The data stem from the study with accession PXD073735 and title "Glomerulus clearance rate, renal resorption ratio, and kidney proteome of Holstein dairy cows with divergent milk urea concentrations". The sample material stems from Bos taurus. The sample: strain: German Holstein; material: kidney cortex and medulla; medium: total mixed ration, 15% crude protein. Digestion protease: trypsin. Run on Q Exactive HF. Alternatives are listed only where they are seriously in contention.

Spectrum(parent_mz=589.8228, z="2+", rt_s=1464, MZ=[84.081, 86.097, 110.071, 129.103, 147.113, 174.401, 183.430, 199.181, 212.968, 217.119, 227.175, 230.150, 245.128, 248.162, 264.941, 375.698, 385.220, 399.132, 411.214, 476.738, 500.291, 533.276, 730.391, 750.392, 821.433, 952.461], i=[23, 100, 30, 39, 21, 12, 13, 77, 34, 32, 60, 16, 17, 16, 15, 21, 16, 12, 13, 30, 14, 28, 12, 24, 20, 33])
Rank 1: ILMAHDIHTK (99%)
PTMs: none
Theoretical neutral mass: 1177.6278 Da
Precursor error: +2.8 ppm
Explained intensity: 78%
Bonds covered: 7 of 9
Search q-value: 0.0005
Protein: N-acetyltaurine hydrolase (PTER, A6QLJ8)
Taxon: Bos taurus
Stretches of unproven order: H5-I7
Labelled peaks:
| m/z | ion |
|---|---|
| 84.08 | K-NH3 immonium |
| 86.10 | L/I immonium |
| 110.07 | H immonium |
| 129.10 | y1-H2O |
| 147.11 | y1 |
| 199.18 | a2 |
| 227.18 | b2 |
| 230.15 | y2-H2O |
| 248.16 | y2 |
| 375.70 | y6++ |
| 385.22 | y3 |
| 411.21 | y7++ |
| 476.74 | y8++ |
| 533.28 | y9++ |
| 750.39 | y6 |
| 821.43 | y7 |
| 952.46 | y8 |